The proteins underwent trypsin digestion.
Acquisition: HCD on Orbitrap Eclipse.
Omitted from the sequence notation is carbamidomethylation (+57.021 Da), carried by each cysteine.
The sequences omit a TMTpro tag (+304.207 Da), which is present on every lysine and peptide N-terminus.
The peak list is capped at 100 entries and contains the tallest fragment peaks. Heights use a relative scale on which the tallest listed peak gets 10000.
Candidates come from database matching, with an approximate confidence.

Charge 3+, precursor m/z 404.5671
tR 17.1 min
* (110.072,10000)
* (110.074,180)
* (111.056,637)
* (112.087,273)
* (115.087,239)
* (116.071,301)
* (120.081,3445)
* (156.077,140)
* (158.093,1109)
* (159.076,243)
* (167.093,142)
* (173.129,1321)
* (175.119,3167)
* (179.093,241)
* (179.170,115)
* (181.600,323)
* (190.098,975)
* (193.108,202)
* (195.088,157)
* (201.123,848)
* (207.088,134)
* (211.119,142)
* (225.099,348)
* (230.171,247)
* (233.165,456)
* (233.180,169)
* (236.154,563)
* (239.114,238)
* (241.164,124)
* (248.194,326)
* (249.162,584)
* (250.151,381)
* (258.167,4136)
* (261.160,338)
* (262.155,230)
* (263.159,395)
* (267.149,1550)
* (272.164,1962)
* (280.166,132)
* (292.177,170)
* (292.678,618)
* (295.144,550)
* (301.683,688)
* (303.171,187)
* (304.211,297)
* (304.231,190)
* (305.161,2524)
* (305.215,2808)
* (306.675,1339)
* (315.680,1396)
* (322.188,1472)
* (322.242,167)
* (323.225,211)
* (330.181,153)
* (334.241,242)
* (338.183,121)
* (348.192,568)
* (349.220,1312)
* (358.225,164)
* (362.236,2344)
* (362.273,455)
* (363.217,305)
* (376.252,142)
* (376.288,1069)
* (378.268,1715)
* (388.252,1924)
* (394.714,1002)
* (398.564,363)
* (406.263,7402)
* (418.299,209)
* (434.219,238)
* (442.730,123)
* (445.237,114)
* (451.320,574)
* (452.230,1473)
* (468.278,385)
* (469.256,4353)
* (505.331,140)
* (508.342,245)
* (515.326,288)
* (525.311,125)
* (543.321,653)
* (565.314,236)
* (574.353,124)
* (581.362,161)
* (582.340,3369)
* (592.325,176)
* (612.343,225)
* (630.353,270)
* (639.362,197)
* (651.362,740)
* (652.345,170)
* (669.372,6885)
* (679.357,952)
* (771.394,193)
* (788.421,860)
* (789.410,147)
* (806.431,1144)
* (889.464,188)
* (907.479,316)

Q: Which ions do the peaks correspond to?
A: immonium H = 110.07 | immonium R-NH3 = 112.09 | immonium F = 120.08 | y1-NH3 = 158.09 | internal SL-CO = 173.13 | y1 = 175.12 | internal SL = 201.12 | internal HS-H2O = 207.09 | internal HS = 225.10 | internal LF-CO = 233.17 | internal LF = 261.16 | b2-H2O²⁺ = 263.16 | internal FF-CO = 267.15 | b2²⁺ = 272.16 | internal FF = 295.14 | y2-NH3 = 305.16 | tag ion = 305.22 | b3-H2O²⁺ = 306.68 | b3²⁺ = 315.68 | y2 = 322.19 | internal SLF-H2O = 330.18 | internal HSL = 338.18 | internal SLF = 348.19 | b4-H2O²⁺ = 363.22 | a1 = 378.27 | y6-H2O²⁺ = 394.71 | parent-H2O³⁺ = 398.56 | b1 = 406.26 | y3-NH3 = 452.23 | y3 = 469.26 | a2 = 515.33 | b2-H2O = 525.31 | b2 = 543.32 | y4-NH3 = 565.31 | y4 = 582.34 | b3-H2O = 612.34 | b3 = 630.35 | y5-H2O = 651.36 | y5-NH3 = 652.35 | y5 = 669.37 | y6-H2O = 788.42 | y6-NH3 = 789.41 | y6 = 806.43

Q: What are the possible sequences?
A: THSLFFR
Estimated confidence: 99%